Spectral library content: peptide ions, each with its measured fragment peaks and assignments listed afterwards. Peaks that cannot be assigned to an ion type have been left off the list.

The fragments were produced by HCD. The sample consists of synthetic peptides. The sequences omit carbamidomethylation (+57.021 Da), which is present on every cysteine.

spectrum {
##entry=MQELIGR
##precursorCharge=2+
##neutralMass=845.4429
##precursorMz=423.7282
#Mass	abundance	label
104.053	4	M immonium
175.118	3	y1
232.111	3	a2
232.140	14	y2
243.079	11	b2-NH3
258.109	2	QE internal
260.106	45	b2
345.224	13	y3
349.203	14	y6-H2O 2+
358.209	11	y6 2+
372.122	1	b3-NH3
389.148	12	b3
415.213	26	precursor-NH3 2+
458.308	21	y4
502.231	5	b4
569.338	3	y5-H2O
587.351	100	y5
615.314	2	b5
698.383	10	y6-NH3
715.409	25	y6
}
Confidence in the match: near certain

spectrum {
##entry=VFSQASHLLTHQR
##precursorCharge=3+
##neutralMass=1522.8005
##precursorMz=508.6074
#Mass	abundance	label
110.072	49	H immonium
120.081	56	F immonium
175.120	8	y1
219.150	56	a2
247.142	16	b2
452.760	13	y7 2+
496.273	14	y8 2+
531.791	14	y9 2+
541.281	17	y4
630.331	11	y11-H2O 2+
639.343	100	y11 2+
654.367	20	y5
704.361	18	y12-NH3 2+
712.869	51	y12 2+
767.453	19	y6
904.507	16	y7
}
Confidence in the match: near certain

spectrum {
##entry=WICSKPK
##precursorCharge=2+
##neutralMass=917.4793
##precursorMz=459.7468
#Mass	abundance	label
129.102	42	y1-H2O
130.086	8	y1-NH3
133.043	8	C(cam) immonium
147.113	20	y1
159.091	39	W immonium
226.155	13	y2-H2O
244.166	36	y2
272.175	100	a2
300.172	8	b2
372.262	6	y3
376.164	18	CSK internal
451.235	13	precursor-NH3 2+
601.308	7	y5-H2O
619.324	88	y5
732.404	20	y6
}
Confidence in the match: near certain

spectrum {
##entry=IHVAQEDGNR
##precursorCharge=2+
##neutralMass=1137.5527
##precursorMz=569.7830
#Mass	abundance	label
110.071	3	H immonium
175.119	2	y1
223.156	9	a2
237.134	3	HV internal
251.150	78	b2
346.183	11	y3
350.218	42	b3
421.255	6	b4
461.211	4	y4
504.726	2	y9-NH3 2+
513.241	75	y9 2+
549.313	3	b5
560.780	9	precursor-H2O 2+
561.272	9	precursor-NH3 2+
590.251	8	y5
718.311	13	y6
789.347	60	y7
793.383	5	b7
850.412	2	b8
871.382	1	y8-NH3
888.416	100	y8
1025.479	2	y9
}
Confidence in the match: near certain

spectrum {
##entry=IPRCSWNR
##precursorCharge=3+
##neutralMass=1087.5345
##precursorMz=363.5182
#Mass	abundance	label
175.119	3	y1
289.161	2	y2
325.824	6	y7 3+
439.706	4	y6 2+
479.226	2	y7-H2O 2+
479.719	5	y7-NH3 2+
488.232	100	y7 2+
722.302	1	y5
}
Confidence in the match: near certain